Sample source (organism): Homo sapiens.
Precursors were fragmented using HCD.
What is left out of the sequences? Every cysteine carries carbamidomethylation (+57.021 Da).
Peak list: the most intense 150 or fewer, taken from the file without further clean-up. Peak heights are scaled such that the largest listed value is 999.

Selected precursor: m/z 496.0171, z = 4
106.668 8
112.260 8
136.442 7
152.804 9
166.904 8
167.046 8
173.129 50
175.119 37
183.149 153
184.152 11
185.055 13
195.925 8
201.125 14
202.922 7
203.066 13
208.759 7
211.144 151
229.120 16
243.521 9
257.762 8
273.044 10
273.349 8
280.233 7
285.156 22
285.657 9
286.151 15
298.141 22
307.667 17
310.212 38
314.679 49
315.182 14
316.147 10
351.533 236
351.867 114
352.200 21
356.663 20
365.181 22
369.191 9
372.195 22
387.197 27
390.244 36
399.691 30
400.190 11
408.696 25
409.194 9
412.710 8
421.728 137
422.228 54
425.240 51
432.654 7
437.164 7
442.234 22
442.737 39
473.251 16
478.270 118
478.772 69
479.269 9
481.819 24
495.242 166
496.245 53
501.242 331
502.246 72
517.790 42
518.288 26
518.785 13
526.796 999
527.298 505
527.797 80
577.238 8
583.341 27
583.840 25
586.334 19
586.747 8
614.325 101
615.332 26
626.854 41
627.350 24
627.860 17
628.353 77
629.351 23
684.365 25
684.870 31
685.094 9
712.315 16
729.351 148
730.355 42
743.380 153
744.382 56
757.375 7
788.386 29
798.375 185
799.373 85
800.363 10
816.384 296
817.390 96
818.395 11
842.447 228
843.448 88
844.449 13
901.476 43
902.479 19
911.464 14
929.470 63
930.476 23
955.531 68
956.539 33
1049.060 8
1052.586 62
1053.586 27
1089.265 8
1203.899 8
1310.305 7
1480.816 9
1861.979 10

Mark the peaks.
173.129 [int. SL-CO], 175.119 [y1], 183.149 [int. LP-CO], 184.152 [int. LP-CO iso1], 185.055 [int. DS-H2O], 201.125 [int. SL], 203.066 [int. DS], 211.144 [int. LP], 229.120 [int. LD], 286.151 [b2], 307.667 [b5++], 310.212 [int. PLV], 314.679 [y5++], 315.182 [y5++ iso1], 351.533 [y9+++], 351.867 [y9+++ iso1], 352.200 [y9+++ iso2], 356.663 [b6-NH3++], 365.181 [b6++], 369.191 [b3-H2O], 372.195 [y6++], 387.197 [b3], 390.244 [y3], 399.691 [b7-H2O++], 400.190 [b7-H2O++ iso1], 408.696 [b7++], 421.728 [y7++], 422.228 [y7++ iso1], 425.240 [int. PLVD], 478.270 [y8++], 478.772 [y8++ iso1], 479.269 [y8++ iso2], 501.242 [b4], 502.246 [b4 iso1], 517.790 [y9-H2O++], 518.288 [y9-H2O++ iso1], 518.785 [y9-H2O++ iso2], 526.796 [y9++], 527.298 [y9++ iso1], 527.797 [y9++ iso2], 583.341 [y10++], 583.840 [y10++ iso1], 586.334 [a5], 614.325 [b5], 615.332 [b5 iso1], 626.854 [y11++], 627.350 [y11++ iso1], 628.353 [y5], 629.351 [y5 iso1], 684.365 [y12++], 684.870 [y12++ iso1], 729.351 [b6], 730.355 [b6 iso1], 743.380 [y6], 744.382 [y6 iso1], 788.386 [a7], 798.375 [b7-H2O], 799.373 [b7-H2O iso1], 816.384 [b7], 817.390 [b7 iso1], 818.395 [b7 iso2], 842.447 [y7], 843.448 [y7 iso1], 844.449 [y7 iso2], 901.476 [a8], 902.479 [a8 iso1], 911.464 [b8-H2O], 929.470 [b8], 930.476 [b8 iso1], 955.531 [y8], 956.539 [y8 iso1], 1052.586 [y9], 1053.586 [y9 iso1], 1480.816 [y13]

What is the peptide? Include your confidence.
RETNLDSLPLVDTHSKR (confidence 99%)